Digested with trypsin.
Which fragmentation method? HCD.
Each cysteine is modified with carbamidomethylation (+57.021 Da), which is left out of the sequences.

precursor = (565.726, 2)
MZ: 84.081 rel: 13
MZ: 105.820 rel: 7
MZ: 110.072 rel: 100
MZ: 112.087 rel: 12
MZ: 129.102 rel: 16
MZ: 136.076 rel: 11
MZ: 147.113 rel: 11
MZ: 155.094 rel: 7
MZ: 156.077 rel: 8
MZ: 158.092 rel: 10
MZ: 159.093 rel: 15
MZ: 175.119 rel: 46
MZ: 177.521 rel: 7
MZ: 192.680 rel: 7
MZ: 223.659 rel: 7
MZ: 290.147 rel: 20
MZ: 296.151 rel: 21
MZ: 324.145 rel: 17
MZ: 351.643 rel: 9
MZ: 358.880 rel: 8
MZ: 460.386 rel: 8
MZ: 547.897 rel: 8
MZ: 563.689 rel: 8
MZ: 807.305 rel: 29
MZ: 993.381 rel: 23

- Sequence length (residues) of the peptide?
  8 residues.

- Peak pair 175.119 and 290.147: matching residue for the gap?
  Subtraction gives 115.028, which matches the residue mass of aspartate (D) (115.027).

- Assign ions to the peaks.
  175.119 (y1), 290.147 (y2), 807.305 (y6), 993.381 (y7), 324.145 (b2), 158.092 (y1-NH3), 296.151 (a2), 110.072 (Imm-H), 112.087 (Imm-R-NH3), 159.093 (Imm-W)

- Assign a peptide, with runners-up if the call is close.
  HWCNQDDR
How sure: 99%

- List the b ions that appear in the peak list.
  b2.

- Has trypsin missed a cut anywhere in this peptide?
  No missed sites.